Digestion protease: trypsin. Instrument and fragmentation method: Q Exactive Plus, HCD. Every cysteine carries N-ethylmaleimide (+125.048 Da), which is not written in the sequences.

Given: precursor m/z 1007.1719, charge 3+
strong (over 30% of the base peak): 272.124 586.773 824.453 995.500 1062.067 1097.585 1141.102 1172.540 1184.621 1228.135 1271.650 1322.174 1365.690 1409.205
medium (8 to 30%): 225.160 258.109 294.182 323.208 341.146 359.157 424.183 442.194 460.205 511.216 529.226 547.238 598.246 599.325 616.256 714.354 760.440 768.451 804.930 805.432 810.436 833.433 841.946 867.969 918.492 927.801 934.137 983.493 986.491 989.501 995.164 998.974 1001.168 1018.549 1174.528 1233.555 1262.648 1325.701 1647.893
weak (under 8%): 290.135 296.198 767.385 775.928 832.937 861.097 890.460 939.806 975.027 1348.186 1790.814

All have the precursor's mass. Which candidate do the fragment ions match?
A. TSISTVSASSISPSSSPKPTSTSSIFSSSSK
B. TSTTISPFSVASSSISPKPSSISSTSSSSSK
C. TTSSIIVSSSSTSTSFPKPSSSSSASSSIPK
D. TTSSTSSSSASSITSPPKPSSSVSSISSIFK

D, namely TTSSTSSSSASSITSPPKPSSSVSSISSIFK. Count of matched b and y ions: 1 for A, 2 for B, 4 for C and 19 for D.

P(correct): 99%
What each peak is: y(2) (294.182), y(13) (1325.701), y(15)++ (775.928), y(16) (1647.893), y(16)++ (824.453), y(17)++ (867.969), y(18)++ (918.492), y(19)++ (975.027), y(20)++ (1018.549), y(21)++ (1062.067), y(22)++ (1097.585), y(23)++ (1141.102), y(24)++ (1184.621), y(25)++ (1228.135), y(26)++ (1271.650), y(27)++ (1322.174), y(28)++ (1365.690), y(29)++ (1409.205), y(29)+++ (939.806), b(3) (290.135), y(26)-H2O++ (1262.648), b(3)-H2O (272.124), b(4)-H2O (359.157), b(5)-H2O (460.205), b(6)-H2O (547.238), prec-H2O+++ (1001.168), internal-PPK (323.208)